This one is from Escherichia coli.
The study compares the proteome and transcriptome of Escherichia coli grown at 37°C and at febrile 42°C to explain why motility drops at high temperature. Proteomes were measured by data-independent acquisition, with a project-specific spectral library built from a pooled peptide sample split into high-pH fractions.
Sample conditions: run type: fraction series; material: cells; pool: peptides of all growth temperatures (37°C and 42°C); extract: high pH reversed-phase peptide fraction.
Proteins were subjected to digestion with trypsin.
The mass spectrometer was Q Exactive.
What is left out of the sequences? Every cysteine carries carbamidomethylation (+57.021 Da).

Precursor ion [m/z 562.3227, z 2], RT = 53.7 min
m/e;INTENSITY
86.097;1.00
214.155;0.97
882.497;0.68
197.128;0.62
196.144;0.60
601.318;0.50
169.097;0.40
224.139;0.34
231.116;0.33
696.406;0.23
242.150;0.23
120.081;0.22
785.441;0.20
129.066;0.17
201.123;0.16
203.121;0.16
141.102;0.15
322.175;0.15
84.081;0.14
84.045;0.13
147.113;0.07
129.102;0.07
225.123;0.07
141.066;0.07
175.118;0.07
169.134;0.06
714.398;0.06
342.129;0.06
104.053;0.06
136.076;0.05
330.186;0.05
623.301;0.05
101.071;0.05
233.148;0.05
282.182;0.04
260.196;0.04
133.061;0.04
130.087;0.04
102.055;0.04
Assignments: y1 +K (147.113), y2 +L (260.196), y5 +PDE (601.318), y6 +L (714.398), y7 +A (785.441), y8 +P (882.497), b2 +QL (242.150), y1-H2O (129.102), y1-NH3 (130.087), b2-H2O (224.139), b2-NH3 (225.123), b3-NH3 (322.175), a1 (101.071), a2 (214.155), PA-CO internal (141.102), PA internal (169.097), LPA internal (282.182), PDE internal (342.129), PALPDE internal (623.301), imm E-H2O (84.045), imm K-NH3 (84.081), imm L/I (86.097), imm E (102.055)
ID: QLPALPDELK - 99%
Mods: none | Chemical formula: C51H86N12O16 | Precursor mass error: +2.1 ppm | Explained intensity: 65% | Cleavages seen: 6 of 9 | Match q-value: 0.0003 | Neutral mass: 1122.631 Da | Order not fixed by the main ion series: Q1-L2, P6-E8